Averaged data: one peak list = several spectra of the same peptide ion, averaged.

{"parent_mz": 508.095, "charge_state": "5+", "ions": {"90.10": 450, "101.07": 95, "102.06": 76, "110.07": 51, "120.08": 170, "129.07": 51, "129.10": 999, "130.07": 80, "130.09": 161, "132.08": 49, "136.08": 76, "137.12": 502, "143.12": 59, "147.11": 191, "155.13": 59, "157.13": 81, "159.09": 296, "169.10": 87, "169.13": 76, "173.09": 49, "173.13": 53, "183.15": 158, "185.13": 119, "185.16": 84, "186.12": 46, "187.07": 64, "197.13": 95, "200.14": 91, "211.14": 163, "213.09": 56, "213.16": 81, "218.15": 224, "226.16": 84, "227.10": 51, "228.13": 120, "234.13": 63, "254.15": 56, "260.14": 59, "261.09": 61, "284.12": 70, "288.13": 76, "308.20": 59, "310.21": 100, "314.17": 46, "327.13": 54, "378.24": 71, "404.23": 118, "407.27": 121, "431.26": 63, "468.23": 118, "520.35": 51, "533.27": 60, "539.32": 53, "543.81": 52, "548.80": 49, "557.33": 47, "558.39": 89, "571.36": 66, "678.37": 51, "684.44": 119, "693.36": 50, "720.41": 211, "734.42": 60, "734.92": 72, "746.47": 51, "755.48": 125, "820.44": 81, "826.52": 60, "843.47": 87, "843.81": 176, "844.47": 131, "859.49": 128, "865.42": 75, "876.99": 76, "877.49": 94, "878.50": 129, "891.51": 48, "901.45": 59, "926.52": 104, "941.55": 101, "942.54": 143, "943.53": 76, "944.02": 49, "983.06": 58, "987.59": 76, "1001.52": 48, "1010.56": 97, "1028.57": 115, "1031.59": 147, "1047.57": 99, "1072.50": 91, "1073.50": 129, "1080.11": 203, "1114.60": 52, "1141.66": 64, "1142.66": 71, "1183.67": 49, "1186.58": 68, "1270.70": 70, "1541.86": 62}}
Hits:
1) RVTITIAADSIETAVK(+8.01)SELVNVAK: 99%
Formula: C104[13C]6H194N28[15N]2O37; Intensity explained: 30%; Protein's organism: Escherichia coli; Order not fixed by the main ion series: R1-T5, T13-V15, S17-V20, N21-V22
Annotation: [(102.06, "immonium E"), (120.08, "b2-NH3^2"), (129.10, "y1-H2O"), (130.09, "y1-NH3"), (147.11, "y1"), (200.14, "y2-H2O"), (218.15, "y2"), (378.24, "b7^2"), (431.26, "y4"), (539.32, "y10-NH3^2"), (571.36, "b5"), (684.44, "b6"), (755.48, "b7"), (826.52, "b8"), (859.49, "y8"), (941.55, "b9"), (1010.56, "b10-H2O"), (1028.57, "b10"), (1141.66, "b11"), (1142.66, "b11 13C"), (1270.70, "b12"), (1541.86, "b15")]

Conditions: The sample was taken from Escherichia coli. How were the ions fragmented? By HCD.